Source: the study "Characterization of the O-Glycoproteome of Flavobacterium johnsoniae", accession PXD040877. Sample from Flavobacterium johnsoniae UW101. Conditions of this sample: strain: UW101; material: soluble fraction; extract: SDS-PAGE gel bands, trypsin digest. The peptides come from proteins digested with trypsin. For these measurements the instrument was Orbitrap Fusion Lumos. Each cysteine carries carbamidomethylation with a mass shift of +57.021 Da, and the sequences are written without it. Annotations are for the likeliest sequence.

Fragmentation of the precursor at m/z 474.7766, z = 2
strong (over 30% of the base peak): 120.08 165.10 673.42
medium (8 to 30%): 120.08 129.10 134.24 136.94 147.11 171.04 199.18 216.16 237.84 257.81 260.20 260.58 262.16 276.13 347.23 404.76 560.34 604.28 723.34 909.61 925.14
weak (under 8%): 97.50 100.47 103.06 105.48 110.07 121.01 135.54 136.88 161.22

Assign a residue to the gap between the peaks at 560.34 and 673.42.
The gap comes to 113.08. The residue that fits is leucine or isoleucine (L/I), residue mass 113.08.

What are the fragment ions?
y1 +K: 147.11
y2 +L: 260.20
y3 +S: 347.23
y5 +NV: 560.34
y6 +L: 673.42
b2 +FQ: 276.13
y1-H2O: 129.10
immonium F: 120.08

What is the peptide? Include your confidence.
FQLNVSLK
Probability: 0.98
Other candidates: none

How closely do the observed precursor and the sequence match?
Taking 474.7793 as the calculated m/z, the error equals -5.7 ppm.

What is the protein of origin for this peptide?
AsmA family protein (Fjoh_3185, A5FF12), residues 444 to 451.

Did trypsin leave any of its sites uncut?
None.